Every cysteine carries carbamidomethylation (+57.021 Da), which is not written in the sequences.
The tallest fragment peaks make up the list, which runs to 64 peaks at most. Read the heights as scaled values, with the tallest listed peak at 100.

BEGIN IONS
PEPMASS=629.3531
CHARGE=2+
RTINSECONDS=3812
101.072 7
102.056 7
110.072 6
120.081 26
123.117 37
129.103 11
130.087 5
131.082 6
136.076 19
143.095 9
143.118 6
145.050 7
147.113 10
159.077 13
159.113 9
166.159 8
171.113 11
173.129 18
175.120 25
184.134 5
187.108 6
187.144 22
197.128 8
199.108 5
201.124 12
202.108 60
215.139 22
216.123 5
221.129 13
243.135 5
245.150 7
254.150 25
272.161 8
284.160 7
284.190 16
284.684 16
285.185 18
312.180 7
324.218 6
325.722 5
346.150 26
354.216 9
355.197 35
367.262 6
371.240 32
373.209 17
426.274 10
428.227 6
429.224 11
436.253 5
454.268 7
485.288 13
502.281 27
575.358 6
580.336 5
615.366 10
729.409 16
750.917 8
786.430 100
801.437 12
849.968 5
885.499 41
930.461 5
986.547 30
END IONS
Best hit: ASLTVGNIMPVR
How sure: 99%
Modified residues: none
Molecular formula: C54H96N16O16S
Calculated monoisotopic mass: 1256.6911 Da
Mass error: +0.4 ppm
Matched intensity: 50%
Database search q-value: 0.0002
Measured neutral mass: 1256.692 Da
Order not shown by the fragments: A1-S2, P10-V11
Peak labels: 786.43 y7 | 885.50 y8 | 355.20 b4-H2O | 371.24 y3 | 986.55 y9 | 502.28 y4 | 254.15 b3-H2O | 175.12 y1 | 215.14 internal LT | 187.14 internal LT-CO | 173.13 internal SL-CO | 373.21 b4 | 729.41 y6 | 159.08 b2 | 201.12 internal SL | 615.37 y5 | 354.22 y3-NH3 | 272.16 b3 | 197.13 internal PV | 454.27 b5-H2O | 131.08 a2

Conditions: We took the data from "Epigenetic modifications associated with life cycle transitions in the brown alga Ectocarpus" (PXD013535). Sample species: Ectocarpus siliculosus. Recorded for this sample: strain: Ec32; material: histones from isolated nuclei; extract: acid-extracted histones, SDS-PAGE gel band, protease digest. The digest was prepared with trypsin. Run on Q Exactive HF-X, fragmented with HCD.